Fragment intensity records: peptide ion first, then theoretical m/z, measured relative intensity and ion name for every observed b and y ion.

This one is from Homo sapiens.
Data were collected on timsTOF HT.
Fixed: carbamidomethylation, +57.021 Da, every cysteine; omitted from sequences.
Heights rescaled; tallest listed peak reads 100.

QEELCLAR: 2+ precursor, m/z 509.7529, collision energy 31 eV
[246.156,35] (y2)
[359.240,35] (y3)
[519.271,73] (y4)
[632.355,100] (y5)
[761.397,39] (y6)
[773.350,17] (b6)
[890.440,17] (y7)

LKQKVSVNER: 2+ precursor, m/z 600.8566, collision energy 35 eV
[597.408,55] (b5)
[604.305,36] (y5)
[703.373,100] (y6)
[831.468,61] (y7)
[959.527,44] (y8)

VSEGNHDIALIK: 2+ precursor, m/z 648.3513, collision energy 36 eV
[260.197,58] (y2)
[373.281,32] (y3)
[444.318,66] (y4)
[487.215,34] (b5)
[557.402,35] (y5)
[624.274,45] (b6)
[672.429,50] (y6)
[739.301,100] (b7)
[809.488,36] (y7)
[852.385,47] (b8)
[923.422,81] (b9)
[923.531,21] (y8)
[980.552,41] (y9)
[1036.506,72] (b10)
[1109.595,58] (y10)
[1149.590,47] (b11)
[1196.627,40] (y11)

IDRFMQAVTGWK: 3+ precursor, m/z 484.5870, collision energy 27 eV
[332.168,26] (b5^2)
[333.192,47] (y2)
[385.219,56] (b3)
[390.214,65] (y3)
[396.197,18] (b6^2)
[431.716,64] (b7^2)
[491.261,100] (y4)
[531.774,62] (b9^2)
[532.288,16] (b4)
[590.330,42] (y5)
[612.321,32] (y10^2)
[661.367,32] (y6)
[663.328,87] (b5)
[669.835,78] (y11^2)
[789.425,19] (y7)
[791.387,43] (b6)
[862.424,49] (b7)
[961.492,27] (b8)

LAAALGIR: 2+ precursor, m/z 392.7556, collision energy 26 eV
[288.203,64] (y2)
[345.224,54] (y3)
[458.309,63] (y4)
[529.346,40] (y5)
[600.383,100] (y6)
[671.420,81] (y7)

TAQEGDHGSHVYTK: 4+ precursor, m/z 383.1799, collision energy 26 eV
[324.179,100] (y5^2)
[411.224,35] (y3)
[464.735,68] (y8^2)
[510.292,100] (y4)
[550.760,52] (y10^2)
[734.383,43] (y6)
[791.405,25] (y7)
[1043.490,22] (y9)

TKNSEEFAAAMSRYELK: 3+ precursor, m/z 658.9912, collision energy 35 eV
[260.197,68] (y2)
[344.193,49] (b3)
[345.159,92] (b6^2)
[431.225,39] (b4)
[454.211,73] (b8^2)
[499.260,100] (y8^2)
[552.303,40] (y4)
[570.298,61] (y10^2)
[689.310,63] (b6)
[708.404,38] (y5)
[712.335,56] (b13^2)
[772.874,92] (y13^2)
[795.436,45] (y6)
[816.390,42] (y14^2)
[836.378,39] (b7)
[873.412,69] (y15^2)
[907.416,26] (b8)
[914.930,61] (b16^2)
[926.476,89] (y7)
[997.514,47] (y8)
[1049.490,42] (b10)
[1068.551,98] (y9)
[1139.588,31] (y10)
[1286.656,29] (y11)

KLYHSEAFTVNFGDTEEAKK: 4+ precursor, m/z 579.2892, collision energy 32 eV
[242.186,9] (b2)
[271.658,16] (b4^2)
[275.208,25] (y2)
[315.174,17] (b5^2)
[346.245,24] (y3)
[353.193,12] (y6^2)
[379.695,12] (b6^2)
[405.250,16] (b3)
[410.706,13] (y7^2)
[415.214,58] (b7^2)
[439.217,24] (y8^2)
[475.287,41] (y4)
[488.748,30] (b8^2)
[512.751,16] (y9^2)
[539.272,100] (b9^2)
[542.309,42] (b4)
[569.772,12] (y10^2)
[588.806,37] (b10^2)
[604.330,24] (y5)
[619.307,14] (y11^2)
[629.341,8] (b5)
[645.828,30] (b11^2)
[669.830,11] (y12^2)
[705.378,53] (y6)
[743.365,9] (y13^2)
[747.872,16] (b13^2)
[758.383,8] (b6)
[820.405,52] (y7)
[829.420,30] (b7)
[877.426,54] (y8)
[886.921,8] (y16^2)
[955.450,7] (y17^2)
[976.489,25] (b8)
[1024.495,38] (y9)
[1077.536,37] (b9)
[1138.537,11] (y10)
[1176.605,9] (b10)
[1237.606,7] (y11)
[1290.648,11] (b11)

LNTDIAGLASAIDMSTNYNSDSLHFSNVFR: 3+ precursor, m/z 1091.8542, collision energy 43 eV
[329.182,54] (b3)
[444.209,100] (b4)
[453.733,70] (y7^2)
[535.299,43] (y4)
[557.293,83] (b5)
[611.304,36] (y10^2)
[622.331,62] (y5)
[628.330,100] (b6)
[685.352,38] (b7)
[711.842,55] (y12^2)
[798.436,65] (b8)
[869.473,69] (b9)
[900.919,56] (y15^2)
[906.458,60] (y7)
[944.435,83] (y16^2)
[956.505,92] (b10)
[1009.955,48] (y17^2)
[1067.468,52] (y18^2)
[1124.010,71] (y19^2)
[1159.529,38] (y20^2)
[1203.045,55] (y21^2)
[1238.563,68] (y22^2)
[1253.082,32] (b24^2)
[1255.653,98] (b13)
[1295.106,49] (y23^2)
[1323.616,86] (y24^2)
[1359.135,45] (y25^2)
[1415.677,41] (y26^2)
[1473.190,53] (y27^2)
[1523.714,55] (y28^2)